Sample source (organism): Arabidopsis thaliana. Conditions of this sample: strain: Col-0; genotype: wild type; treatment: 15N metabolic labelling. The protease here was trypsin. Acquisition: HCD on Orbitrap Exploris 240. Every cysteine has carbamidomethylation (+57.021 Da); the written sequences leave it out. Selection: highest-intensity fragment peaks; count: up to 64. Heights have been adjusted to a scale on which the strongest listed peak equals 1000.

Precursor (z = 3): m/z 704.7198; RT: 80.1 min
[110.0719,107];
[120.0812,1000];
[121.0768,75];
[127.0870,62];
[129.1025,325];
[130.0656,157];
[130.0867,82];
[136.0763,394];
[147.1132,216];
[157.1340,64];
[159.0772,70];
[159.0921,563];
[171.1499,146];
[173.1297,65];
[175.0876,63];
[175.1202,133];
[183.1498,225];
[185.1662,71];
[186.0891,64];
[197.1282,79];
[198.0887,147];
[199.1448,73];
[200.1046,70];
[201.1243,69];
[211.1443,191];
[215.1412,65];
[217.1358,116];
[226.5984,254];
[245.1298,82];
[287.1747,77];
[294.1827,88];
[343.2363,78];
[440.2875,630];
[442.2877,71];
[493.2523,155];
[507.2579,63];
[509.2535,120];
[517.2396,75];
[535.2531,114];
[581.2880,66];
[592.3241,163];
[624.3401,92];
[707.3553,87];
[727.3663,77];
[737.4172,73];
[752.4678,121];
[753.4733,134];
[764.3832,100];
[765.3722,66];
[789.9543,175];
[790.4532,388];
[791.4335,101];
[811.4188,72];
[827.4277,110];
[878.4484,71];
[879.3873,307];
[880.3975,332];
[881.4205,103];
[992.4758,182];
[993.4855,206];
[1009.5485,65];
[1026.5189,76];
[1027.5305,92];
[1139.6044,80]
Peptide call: ASGVGYPPWQAFVAQLPPVK
Chance of being right: 0.90
Modified residues: none
Precursor error: +8.1 ppm
Cleavages seen: 6 of 19
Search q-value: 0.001
Measured neutral mass: 2111.138 Da
Order not fixed by the main ion series: A1-S2, G3-Y6, P7-V13, A14-L16, P18-V19
Assigned peaks:
- F immonium, 120.0812
- y4, 440.2875
- W immonium, 159.0921
- Y immonium, 136.0763
- y1-H2O, 129.1025
- y1, 147.1132
- b3-H2O, 198.0887
- y7, 752.4678
- int PPWQ, 509.2535
- b6, 535.2531
- int PPV, 294.1827
- y1-NH3, 130.0867
- y3, 343.2363
- b6-H2O, 517.2396
- b2, 159.0772
- a6, 507.2579